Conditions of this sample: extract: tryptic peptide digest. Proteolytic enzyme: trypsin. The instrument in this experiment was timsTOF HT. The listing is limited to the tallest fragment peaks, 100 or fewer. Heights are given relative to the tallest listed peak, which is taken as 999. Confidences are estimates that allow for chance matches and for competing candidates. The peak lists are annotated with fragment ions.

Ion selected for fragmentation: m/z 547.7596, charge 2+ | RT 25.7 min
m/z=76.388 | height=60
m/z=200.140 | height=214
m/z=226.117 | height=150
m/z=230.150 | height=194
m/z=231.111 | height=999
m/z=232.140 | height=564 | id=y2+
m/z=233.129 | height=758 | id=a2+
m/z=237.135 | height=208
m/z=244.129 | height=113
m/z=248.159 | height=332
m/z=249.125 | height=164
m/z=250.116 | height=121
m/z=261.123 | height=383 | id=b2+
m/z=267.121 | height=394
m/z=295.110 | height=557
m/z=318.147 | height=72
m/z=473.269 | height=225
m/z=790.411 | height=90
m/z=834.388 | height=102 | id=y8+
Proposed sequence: YPSTVAEDGR (confidence 25%)
Precursor neutral mass: 1093.505 Da